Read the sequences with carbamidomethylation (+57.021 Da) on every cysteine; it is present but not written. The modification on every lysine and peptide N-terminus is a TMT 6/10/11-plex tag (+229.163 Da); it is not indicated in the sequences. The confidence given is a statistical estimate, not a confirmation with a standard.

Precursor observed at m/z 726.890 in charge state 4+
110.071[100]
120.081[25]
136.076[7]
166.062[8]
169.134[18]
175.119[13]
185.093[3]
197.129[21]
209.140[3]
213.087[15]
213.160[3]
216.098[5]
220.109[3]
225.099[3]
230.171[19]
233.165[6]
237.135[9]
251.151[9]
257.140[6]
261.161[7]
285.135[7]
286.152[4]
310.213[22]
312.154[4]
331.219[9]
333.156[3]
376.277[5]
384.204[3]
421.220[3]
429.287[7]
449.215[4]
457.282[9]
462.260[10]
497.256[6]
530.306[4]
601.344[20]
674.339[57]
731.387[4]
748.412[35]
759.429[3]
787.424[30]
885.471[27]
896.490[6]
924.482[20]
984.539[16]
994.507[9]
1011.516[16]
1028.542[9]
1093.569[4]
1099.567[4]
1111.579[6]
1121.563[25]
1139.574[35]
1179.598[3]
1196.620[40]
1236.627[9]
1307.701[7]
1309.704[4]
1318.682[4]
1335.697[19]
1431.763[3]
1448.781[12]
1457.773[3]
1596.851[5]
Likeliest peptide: TMPDLHSQPVLFIPDVHFANLQR (prob. 99%)
Modified residues: only the fixed ones
Formula: C130[13C]4H207N34[15N]O35S
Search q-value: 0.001
Protein match: Grainyhead-like protein 2 homolog (GRHL2, Q6ISB3)
Organism: Homo sapiens
Precursor neutral mass: 2903.531 Da
Residues whose order the peaks leave open: P3-D4, N20-Q22
Fragment ions: 110.07 imm H; 120.08 imm F; 169.13 int PV-CO; 175.12 y1; 185.09 int PD-CO; 197.13 int PV; 209.14 int VH-CO; 213.09 int PD; 213.16 int VL; 216.10 int SQ; 225.10 int HS; 230.17 tag ion; 233.17 int LF-CO; 237.14 int VH; 251.15 int LH; 257.14 y4-NH3^2; 261.16 int LF; 285.14 int HF; 286.15 y2-NH3; 310.21 int PVL; 312.15 int PDV; 331.22 b1; 333.16 int FAN; 384.20 int VHF; 449.22 int PDVH; 457.28 int PVLF; 462.26 b2; 497.26 b7-H2O^2; 530.31 y4; 601.34 y5; 674.34 b4; 731.39 y6-NH3; 748.41 y6; 759.43 a5; 787.42 b5; 885.47 y7; 896.49 a6; 924.48 b6; 984.54 y8; 1011.52 b7; 1099.57 y9; 1111.58 a8; 1121.56 b8-H2O; 1139.57 b8; 1179.60 y10-NH3; 1196.62 y10; 1236.63 b9; 1307.70 a10; 1309.70 y11; 1335.70 b10; 1431.76 b11-NH3; 1448.78 b11

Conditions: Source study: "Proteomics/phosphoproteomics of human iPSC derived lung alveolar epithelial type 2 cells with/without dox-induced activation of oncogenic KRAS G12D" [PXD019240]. organism=Homo sapiens. Conditions of this sample: strain: iPSC line with NKX2-1 GFP and SFTPC tdTomato reporters; material: iPSC-derived alveolar epithelial type 2 cells; genotype: doxycycline-inducible KRAS G12D in AAVS1; extract: whole proteome; tmt mix: doxycycline vs vehicle. Proteins were proteolysed with trypsin. The mass spectrometer used for acquisition was Q Exactive HF-X. Fragment peaks have been charge-reduced to 1+ wherever their charge could be determined.